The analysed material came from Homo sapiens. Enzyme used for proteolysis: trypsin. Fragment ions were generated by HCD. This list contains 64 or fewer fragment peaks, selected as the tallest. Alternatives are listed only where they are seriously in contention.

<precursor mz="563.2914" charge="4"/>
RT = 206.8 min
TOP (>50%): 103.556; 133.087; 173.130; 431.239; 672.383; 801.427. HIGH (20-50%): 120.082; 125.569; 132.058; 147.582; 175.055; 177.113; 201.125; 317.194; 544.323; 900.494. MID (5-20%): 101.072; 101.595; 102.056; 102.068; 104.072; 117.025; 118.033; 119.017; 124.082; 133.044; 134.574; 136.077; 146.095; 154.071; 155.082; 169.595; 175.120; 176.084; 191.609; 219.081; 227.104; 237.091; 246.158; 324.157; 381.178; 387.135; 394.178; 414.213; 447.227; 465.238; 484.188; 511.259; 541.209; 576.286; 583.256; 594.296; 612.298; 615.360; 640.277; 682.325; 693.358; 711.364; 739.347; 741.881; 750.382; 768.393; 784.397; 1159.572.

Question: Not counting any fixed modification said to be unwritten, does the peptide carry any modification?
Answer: Yes, report carbamidomethylation on C11.

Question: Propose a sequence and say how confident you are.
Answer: TVYTFVGPPEC(+57.02)VVEGALNAAR (prob. 99%)

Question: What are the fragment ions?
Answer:
102.056 imm(E)
120.082 imm(F)
133.044 imm(C(cam))
136.077 imm(Y)
155.082 internal-GP
173.130 a2
175.120 y1
201.125 b2
227.104 internal-PE
246.158 y2
317.194 y3
324.157 internal-PPE
381.178 internal-GPPE
387.135 internal-PEC(+57.02)
414.213 y4-NH3
431.239 y4
447.227 b4-H2O
465.238 b4
484.188 internal-PPEC(+57.02)
511.259 internal-VYTF
544.323 y5
583.256 internal-PPEC(+57.02)V
594.296 b5-H2O
612.298 b5
615.360 y6
672.383 y7
682.325 internal-PPEC(+57.02)VV
693.358 y13++
711.364 b6
741.881 y14++
750.382 b7-H2O
768.393 b7
784.397 y8-NH3
801.427 y8
900.494 y9

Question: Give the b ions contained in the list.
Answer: b2, b4, b5, b6 and b7.

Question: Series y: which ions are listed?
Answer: y1, y2, y3, y4, y5, y6, y7, y8, y9, y13 and y14.